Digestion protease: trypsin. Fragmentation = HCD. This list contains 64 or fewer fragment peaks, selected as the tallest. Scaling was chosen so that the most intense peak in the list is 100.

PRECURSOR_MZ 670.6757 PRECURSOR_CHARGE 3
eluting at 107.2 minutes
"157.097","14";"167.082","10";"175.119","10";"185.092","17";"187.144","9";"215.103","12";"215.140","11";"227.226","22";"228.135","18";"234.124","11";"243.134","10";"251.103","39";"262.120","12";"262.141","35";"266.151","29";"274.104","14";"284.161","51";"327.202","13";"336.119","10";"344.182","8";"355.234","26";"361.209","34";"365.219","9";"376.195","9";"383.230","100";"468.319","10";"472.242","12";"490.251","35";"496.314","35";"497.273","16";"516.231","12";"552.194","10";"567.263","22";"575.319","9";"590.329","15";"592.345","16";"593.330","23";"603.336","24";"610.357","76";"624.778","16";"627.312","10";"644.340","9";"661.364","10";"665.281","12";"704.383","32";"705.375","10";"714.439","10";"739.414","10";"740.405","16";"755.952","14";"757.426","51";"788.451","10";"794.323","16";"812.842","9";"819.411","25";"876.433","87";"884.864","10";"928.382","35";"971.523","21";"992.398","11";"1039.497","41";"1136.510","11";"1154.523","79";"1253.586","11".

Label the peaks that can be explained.
157.097 (a2); 167.082 (b2-H2O); 185.092 (b2); 187.144 (internal TL-CO); 215.103 (internal VD); 215.140 (internal TL); 228.135 (internal IN); 234.124 (internal NF-CO); 243.134 (internal LE); 262.120 (internal NF); 262.141 (y2); 266.151 (b3-H2O); 274.104 (internal GDT); 284.161 (b3); 327.202 (internal VIN); 336.119 (internal DYG); 344.182 (y3-NH3); 355.234 (a4); 361.209 (y3); 365.219 (b4-H2O); 383.230 (b4); 468.319 (a5); 472.242 (y4-H2O); 490.251 (y4); 496.314 (b5); 592.345 (b6-H2O); 593.330 (b6-NH3); 603.336 (y5); 610.357 (b6); 704.383 (y6); 739.414 (b7-H2O); 740.405 (b7-NH3); 757.426 (b7); 819.411 (y7); 876.433 (y8); 971.523 (b9); 1039.497 (y9); 1136.510 (y10-H2O); 1154.523 (y10); 1253.586 (y11)

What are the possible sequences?
1. PSVVINFVDYGDTLEVDK, probability 0.99

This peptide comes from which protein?
Tudor domain-containing 6 (tdrd6, F1R237), residues 1000 to 1017 (shared; other genes: 1).

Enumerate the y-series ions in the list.
y2, y3, y4, y5, y6, y7, y8, y9, y10 and y11.